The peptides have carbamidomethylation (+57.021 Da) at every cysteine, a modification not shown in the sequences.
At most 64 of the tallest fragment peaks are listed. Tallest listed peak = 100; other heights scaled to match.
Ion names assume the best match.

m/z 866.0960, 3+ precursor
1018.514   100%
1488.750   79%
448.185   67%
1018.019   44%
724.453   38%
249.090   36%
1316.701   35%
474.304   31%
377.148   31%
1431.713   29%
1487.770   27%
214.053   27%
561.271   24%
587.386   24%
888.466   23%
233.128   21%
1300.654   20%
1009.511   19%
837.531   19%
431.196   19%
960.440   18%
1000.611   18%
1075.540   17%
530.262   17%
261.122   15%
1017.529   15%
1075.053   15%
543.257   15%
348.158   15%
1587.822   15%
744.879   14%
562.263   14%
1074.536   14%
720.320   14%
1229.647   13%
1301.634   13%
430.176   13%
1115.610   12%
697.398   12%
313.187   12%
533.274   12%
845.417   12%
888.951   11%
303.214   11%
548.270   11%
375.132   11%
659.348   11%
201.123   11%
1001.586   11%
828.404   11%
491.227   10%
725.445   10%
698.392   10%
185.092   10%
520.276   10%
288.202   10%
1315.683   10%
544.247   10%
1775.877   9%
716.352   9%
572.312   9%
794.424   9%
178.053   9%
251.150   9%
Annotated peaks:
- 288.202: y2 +LR
- 474.304: y4 +SV
- 587.386: y5 +L
- 724.453: y6 +H
- 837.531: y7 +L
- 1000.611: y8 +Y
- 1115.610: y9 +N(deam)
- 1229.647: y10 +N
- 1316.701: y11 +S
- 1431.713: y12 +N(deam)
- 716.352: y12^2
- 1488.750: y13 +G
- 744.879: y13^2
- 1587.822: y14 +V
- 794.424: y14^2
- 1775.877: y16 +ST
- 888.466: y16^2
- 1018.514: y18^2 +PY
- 1075.053: y19^2 +L
- 249.090: b2 +TM(ox)
- 377.148: b3 +Q
- 448.185: b4 +A
- 561.271: b5 +L
- 1009.511: y18-H2O^2
- 185.092: b2-CH4SO
- 430.176: b4-H2O
- 543.257: b5-H2O
- 544.247: b5-NH3
- 533.274: a5
- 201.123: int. TV
- 233.128: int. PY-CO
- 251.150: int. LH
- 261.122: int. PY
- 313.187: int. QAL
- 348.158: int. PYS
- 548.270: int. PYSTV
Top hit: TM(ox)QALPYSTVGN(deam)SNN(deam)YLHLSVLR - fair, 70%; TM(ox)QALPYSTVGNSN(deam)N(deam)YLHLSVLR - speculative, 15%; TM(ox)QALPYSTVGN(deam)SN(deam)NYLHLSVLR - speculative, 5%
Same sequence; the site is what is uncertain.
Protein match: Complement C3 (C3, P01024); Species: Homo sapiens

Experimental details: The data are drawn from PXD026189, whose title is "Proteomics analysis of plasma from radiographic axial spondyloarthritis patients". Source organism: Homo sapiens. Experimental condition: material: depleted plasma; treatment: adalimumab; clinical group: axial spondyloarthritis, non-responder. Protein cleavage by trypsin. Source instrument: Q Exactive HF.